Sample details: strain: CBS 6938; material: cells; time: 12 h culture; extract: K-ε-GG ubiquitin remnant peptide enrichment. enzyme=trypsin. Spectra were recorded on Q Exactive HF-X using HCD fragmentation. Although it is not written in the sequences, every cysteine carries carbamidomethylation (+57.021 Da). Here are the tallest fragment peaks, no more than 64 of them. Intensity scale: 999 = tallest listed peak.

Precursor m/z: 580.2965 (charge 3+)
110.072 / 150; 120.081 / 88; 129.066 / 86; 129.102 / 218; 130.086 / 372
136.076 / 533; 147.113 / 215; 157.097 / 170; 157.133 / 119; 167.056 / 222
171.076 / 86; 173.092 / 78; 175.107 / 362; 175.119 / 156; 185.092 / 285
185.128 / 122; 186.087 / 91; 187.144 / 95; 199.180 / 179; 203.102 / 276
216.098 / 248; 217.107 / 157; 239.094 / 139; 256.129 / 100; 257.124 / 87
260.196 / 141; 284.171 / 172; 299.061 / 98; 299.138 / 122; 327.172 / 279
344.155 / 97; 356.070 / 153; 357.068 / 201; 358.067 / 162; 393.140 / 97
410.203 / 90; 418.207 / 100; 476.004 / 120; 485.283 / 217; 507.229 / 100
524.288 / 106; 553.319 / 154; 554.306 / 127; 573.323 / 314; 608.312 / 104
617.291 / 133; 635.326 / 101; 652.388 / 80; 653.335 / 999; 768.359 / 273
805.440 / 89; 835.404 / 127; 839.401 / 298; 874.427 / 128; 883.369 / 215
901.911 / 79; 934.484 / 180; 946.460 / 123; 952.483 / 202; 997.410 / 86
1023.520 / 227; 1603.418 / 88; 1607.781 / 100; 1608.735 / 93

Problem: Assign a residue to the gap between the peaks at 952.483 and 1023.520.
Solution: The residue matching the gap of 71.037 is alanine (A), residue mass 71.037.

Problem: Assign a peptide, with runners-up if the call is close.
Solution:
1. TTASQQVALADPSNAHK, secure

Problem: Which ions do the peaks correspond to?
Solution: 147.113 y1, 284.171 y2, 653.335 y6, 327.172 y6²⁺, 768.359 y7, 839.401 y8, 952.483 y9, 1023.520 y10, 203.102 b2, 617.291 b6, 129.102 y1-H2O, 130.086 y1-NH3, 635.326 y6-H2O, 185.092 b2-H2O, 256.129 b3-H2O, 175.107 a2, 157.133 internal-AL-CO, 173.092 internal-TA, 185.128 internal-AL, 186.087 internal-NA, 216.098 internal-SQ, 257.124 internal-QQ, 344.155 internal-SQQ, 507.229 internal-PSNAH, 110.072 imm. H

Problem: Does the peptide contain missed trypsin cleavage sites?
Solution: No missed sites.

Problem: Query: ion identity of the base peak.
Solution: The ion observed at m/z 653.335 is y6. It represents the last 6 residues (PSNAHK), charge 1+.

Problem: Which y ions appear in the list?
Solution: y1, y2, y6, y7, y8, y9 and y10.